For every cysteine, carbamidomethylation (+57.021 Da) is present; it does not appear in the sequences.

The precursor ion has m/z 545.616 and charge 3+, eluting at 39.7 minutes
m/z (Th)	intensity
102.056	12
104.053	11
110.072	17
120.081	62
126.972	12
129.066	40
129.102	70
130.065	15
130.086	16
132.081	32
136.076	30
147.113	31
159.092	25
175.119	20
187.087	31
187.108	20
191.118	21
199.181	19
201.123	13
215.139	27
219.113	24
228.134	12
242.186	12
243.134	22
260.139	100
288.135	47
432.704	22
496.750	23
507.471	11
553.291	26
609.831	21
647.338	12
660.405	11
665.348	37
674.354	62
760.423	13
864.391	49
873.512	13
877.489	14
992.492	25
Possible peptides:
1. TWEILKEDESGSLK	probable
Modified residues: none; Molecular formula: C72H115N17O26; Bonds covered: 6 of 13
Assignments: 102.056 [immonium E] | 129.102 [y(1)-18] | 130.086 [y(1)-17] | 147.113 [y(1)] | 159.092 [immonium W] | 201.123 [int(SL)] | 215.139 [int(EI-28)] | 242.186 [y(2)-18] | 243.134 [int(EI)] | 260.139 [a(2)] | 288.135 [b(2)] | 432.704 [y(8)(2+)] | 496.750 [y(9)(2+)] | 553.291 [y(10)(2+)] | 609.831 [y(11)(2+)] | 665.348 [y(12)-18(2+)] | 674.354 [y(12)(2+)] | 864.391 [y(8)] | 992.492 [y(9)]

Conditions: Sample from Homo sapiens. The study screens for substrates of the prolyl hydroxylase PHD3 and the asparaginyl hydroxylase FIH in HEK293T cells, using DMOG to trap enzyme-substrate complexes. V5-tagged hydroxylases or an empty vector were overexpressed, with or without DMOG, then immunoprecipitated and analysed by label-free quantitative interaction proteomics. Sample conditions: strain: HEK293T; medium: DMEM with 10% fetal calf serum and 2 mM glutamine; method: Q Exactive, HCD, label-free. The peptides result from digestion with trypsin. Frag. method: HCD.